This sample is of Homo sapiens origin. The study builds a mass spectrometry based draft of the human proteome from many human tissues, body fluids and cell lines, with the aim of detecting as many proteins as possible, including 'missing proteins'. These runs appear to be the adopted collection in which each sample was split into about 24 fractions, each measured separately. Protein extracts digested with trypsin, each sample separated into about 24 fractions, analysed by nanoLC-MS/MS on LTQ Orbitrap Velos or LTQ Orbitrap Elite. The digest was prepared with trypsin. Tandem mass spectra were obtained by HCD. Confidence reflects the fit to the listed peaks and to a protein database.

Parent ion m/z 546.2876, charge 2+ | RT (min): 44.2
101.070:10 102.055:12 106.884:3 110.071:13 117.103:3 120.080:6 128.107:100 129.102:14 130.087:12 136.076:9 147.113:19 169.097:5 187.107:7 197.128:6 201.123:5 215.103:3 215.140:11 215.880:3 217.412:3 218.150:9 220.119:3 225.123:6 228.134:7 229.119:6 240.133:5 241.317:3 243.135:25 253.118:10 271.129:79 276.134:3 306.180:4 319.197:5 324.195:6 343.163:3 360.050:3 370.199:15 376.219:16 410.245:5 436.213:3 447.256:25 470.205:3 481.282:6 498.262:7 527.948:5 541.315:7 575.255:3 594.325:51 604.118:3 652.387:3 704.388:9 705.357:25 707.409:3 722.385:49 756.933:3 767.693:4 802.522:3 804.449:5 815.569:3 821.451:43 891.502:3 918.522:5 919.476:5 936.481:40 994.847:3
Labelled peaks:
ion	m/z
y1	147.113
y2	218.150
y3	319.197
y4	376.219
y5	447.256
y6	594.325
y7	722.385
y8	821.451
y9	936.481
b2	271.129
b3	370.199
y1-H2O	129.102
y1-NH3	130.087
y2-NH3	201.123
y7-NH3	705.357
b2-H2O	253.118
a1	128.107
a2	243.135
int. DV-CO	187.107
int. DV	215.103
int. VQ	228.134
int. QF	276.134
int. DVQ	343.163
Q immonium	101.070
F immonium	120.080
ID: [+42.0106]-LDVQFAGTAK, 99%
Mass error: -4.8 ppm; Bonds covered: 9 of 9; From protein: Filamin-C (FLNC, Q14315); Protein's organism: Homo sapiens; Residues the ladder does not order: none